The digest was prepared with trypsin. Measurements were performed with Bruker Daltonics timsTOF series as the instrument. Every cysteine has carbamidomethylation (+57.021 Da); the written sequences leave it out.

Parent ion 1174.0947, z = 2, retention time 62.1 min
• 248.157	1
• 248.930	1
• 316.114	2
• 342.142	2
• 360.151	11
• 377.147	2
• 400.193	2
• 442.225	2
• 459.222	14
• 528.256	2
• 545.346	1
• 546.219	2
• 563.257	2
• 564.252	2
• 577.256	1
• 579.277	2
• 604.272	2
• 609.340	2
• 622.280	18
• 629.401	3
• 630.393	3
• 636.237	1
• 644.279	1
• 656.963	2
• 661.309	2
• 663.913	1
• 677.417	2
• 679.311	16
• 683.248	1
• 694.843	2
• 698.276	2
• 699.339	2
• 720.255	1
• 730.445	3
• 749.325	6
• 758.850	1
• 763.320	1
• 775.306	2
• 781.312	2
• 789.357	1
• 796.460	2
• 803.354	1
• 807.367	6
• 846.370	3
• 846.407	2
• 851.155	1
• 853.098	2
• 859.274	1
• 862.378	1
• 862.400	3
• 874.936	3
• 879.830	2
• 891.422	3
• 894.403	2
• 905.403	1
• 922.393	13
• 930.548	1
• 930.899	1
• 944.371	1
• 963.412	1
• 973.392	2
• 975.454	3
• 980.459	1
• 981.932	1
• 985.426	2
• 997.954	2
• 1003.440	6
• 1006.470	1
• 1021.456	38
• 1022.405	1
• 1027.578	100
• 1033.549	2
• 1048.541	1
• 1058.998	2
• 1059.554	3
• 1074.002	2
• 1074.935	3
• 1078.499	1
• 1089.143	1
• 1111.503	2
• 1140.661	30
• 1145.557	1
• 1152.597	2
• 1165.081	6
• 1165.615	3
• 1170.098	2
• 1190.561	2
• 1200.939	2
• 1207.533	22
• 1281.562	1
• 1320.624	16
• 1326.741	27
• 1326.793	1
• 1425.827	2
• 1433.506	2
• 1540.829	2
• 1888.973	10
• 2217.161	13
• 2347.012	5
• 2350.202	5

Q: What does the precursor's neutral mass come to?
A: The neutral mass is 2346.175 Da, from (m/z − 1.00728) × 2.

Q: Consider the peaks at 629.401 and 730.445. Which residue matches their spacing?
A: The two peaks differ by 101.044; this matches threonine (T), residue mass 101.048.

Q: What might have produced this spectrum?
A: [Carbamyl]-STQVYGQDVWLPAETLDLIR
Assignment confidence: 0.90

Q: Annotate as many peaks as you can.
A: 342.142 = b3-H2O, 360.151 = b3, 459.222 = b4, 604.272 = b5-H2O, 622.280 = b5, 629.401 = y5, 679.311 = b6, 730.445 = y6, 789.357 = b7-H2O, 807.367 = b7, 922.393 = b8, 1003.440 = b9-H2O, 1021.456 = b9, 1027.578 = y9, 1140.661 = y10, 1165.081 = precursor-H2O^2+, 1207.533 = b10, 1320.624 = b11, 1326.741 = y11, 1425.827 = y12, 1540.829 = y13, 1888.973 = y16, 2217.161 = y19

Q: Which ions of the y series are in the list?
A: y5, y6, y9, y10, y11, y12, y13, y16 and y19.

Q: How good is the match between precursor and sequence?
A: Taking 1174.1001 as the calculated m/z, the error equals -4.6 ppm.